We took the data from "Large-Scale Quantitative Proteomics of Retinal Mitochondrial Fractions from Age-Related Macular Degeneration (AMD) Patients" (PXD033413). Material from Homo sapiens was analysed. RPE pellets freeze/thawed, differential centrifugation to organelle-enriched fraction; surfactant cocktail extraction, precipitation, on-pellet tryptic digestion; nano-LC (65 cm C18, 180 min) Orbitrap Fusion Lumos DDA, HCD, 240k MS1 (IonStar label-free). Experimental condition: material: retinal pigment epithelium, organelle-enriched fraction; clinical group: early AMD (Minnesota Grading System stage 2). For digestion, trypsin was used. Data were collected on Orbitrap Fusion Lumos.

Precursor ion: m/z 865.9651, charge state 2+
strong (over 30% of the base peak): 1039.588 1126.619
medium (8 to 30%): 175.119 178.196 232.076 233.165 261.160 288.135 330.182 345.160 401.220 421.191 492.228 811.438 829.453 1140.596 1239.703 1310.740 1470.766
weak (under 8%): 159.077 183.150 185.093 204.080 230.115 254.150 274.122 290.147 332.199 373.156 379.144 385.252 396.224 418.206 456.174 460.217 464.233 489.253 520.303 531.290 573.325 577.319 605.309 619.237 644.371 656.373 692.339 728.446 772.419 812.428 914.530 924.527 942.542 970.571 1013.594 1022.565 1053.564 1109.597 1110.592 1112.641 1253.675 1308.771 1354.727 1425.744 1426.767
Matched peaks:
- y1, 175.12
- y2, 290.15
- y3, 418.21
- y4, 531.29
- y5, 644.37
- y6, 772.42
- y7, 829.45
- y8, 942.54
- y9, 1039.59
- y9^2, 520.30
- y10, 1126.62
- y11, 1239.70
- y12, 1310.74
- y13, 1470.77
- b2, 261.16
- b3, 421.19
- b4, 492.23
- b5, 605.31
- b6, 692.34
- y7-18, 811.44
- y7-17, 812.43
- y8-18, 924.53
- y9-17, 1022.57
- y10-17, 1109.60
- a2, 233.17
- a4, 464.23
- a5, 577.32
- int. SP, 185.09
- int. C[+57.0215]A-28, 204.08
- int. C[+57.0215]A, 232.08
- int. LC[+57.0215], 274.12
- int. LC[+57.0215]A, 345.16
- int. PLGQ, 396.22
Putative peptide: FLC[+57.0215]ALSPLGQLLQDR - secure, 99%
Modifications: carbamidomethylation on C3 | Chemical formula: C77H127N21O22S | Mass error: -1.7 ppm | Explained intensity: 73% | Cleavages seen: 13 of 14 | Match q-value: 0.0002 | Precursor neutral mass: 1729.916 Da | Specificity: one end was not made by the enzyme | Order taken from the database: F1-L2